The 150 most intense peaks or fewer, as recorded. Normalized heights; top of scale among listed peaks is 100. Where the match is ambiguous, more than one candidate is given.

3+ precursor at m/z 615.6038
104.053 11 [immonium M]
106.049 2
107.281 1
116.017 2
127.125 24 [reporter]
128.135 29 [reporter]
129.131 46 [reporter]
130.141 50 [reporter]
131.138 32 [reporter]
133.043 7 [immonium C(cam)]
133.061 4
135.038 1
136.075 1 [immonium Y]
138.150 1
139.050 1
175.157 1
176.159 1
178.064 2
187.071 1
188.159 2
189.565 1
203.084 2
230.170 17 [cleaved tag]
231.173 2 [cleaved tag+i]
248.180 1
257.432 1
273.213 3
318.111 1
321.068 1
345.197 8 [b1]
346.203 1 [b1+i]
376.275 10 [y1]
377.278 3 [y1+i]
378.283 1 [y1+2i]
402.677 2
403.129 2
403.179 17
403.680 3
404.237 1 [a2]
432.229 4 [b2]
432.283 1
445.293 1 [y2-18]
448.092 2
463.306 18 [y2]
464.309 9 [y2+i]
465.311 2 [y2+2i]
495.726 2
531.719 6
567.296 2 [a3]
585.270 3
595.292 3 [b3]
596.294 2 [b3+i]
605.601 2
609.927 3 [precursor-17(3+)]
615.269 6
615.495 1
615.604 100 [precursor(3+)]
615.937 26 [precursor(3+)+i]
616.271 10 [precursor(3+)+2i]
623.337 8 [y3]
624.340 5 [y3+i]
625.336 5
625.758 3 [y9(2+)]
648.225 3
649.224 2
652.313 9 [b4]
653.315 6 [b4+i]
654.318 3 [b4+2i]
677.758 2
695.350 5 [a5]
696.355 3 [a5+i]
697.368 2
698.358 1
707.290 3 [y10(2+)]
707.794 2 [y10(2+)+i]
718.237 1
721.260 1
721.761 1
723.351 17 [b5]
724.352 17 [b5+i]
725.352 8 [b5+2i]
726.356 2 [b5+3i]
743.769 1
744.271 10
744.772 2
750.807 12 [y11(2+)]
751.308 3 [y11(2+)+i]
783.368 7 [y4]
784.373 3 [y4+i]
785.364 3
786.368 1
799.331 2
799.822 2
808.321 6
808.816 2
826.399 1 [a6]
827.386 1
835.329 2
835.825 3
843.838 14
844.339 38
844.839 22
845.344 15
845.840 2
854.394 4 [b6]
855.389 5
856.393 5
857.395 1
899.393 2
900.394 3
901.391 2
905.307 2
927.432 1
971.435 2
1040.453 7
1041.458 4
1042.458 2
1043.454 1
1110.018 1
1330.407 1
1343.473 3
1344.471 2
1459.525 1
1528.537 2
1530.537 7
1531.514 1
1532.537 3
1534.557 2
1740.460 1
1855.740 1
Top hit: [TMT6plex]-DSYGAMADC[Carbamidomethyl]C[Carbamidomethyl]SK[TMT6plex] + a sodium ion in place of a proton (+21.982 Da) (site open)
Match confidence: 0.90
Protein match: Albumin (ALB, P19121); Location: 109-120; Species: Gallus gallus

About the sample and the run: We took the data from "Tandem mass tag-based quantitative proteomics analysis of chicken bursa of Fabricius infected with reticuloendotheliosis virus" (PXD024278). Biological source: Gallus gallus. Sample conditions: strain: specific-pathogen-free chicken; material: bursa of Fabricius; fraction: 5. Cleavage enzyme: trypsin. Acquisition details: instrument Q Exactive Plus, fragmentation HCD.